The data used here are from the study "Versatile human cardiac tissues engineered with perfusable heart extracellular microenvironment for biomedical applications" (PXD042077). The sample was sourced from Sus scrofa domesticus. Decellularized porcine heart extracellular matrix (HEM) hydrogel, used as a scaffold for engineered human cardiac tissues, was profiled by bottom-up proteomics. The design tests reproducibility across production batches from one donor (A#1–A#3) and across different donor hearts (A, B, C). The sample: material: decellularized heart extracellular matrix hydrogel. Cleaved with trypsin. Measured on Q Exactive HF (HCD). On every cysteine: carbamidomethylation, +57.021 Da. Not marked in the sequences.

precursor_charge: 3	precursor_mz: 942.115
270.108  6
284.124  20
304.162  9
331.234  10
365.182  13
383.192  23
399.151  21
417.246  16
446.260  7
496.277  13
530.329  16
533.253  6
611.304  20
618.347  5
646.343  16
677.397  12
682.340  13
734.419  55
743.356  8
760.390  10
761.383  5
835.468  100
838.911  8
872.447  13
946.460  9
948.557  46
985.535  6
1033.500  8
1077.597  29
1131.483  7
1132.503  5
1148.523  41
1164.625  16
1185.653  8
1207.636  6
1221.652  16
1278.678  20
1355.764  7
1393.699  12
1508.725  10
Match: KMCLLNWSDPADDGGSEITGFIIER
How sure: almost certain
PTMs: only the fixed ones; Formula: C122H190N32O41S2; Calculated monoisotopic mass: 2823.3208 Da; Share of listed intensity explained: 76%; Backbone bonds with an ion: 19 of 24; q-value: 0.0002; Order not fixed by the main ion series: K1-L4, P10-A11, E24-R25
Ion assignments: 304.162 [y2] | 417.246 [y3] | 530.329 [y4] | 677.397 [y5] | 734.419 [y6] | 835.468 [y7] | 948.557 [y8] | 1077.597 [y9] | 1164.625 [y10] | 1221.652 [y11] | 1278.678 [y12] | 1393.699 [y13] | 1508.725 [y14] | 838.911 [y16++] | 533.253 [b4] | 646.343 [b5] | 760.390 [b6] | 946.460 [b7] | 1033.500 [b8] | 1148.523 [b9] | 743.356 [b6-NH3] | 618.347 [a5] | 284.124 [int(DPA)] | 399.151 [int(DPAD)]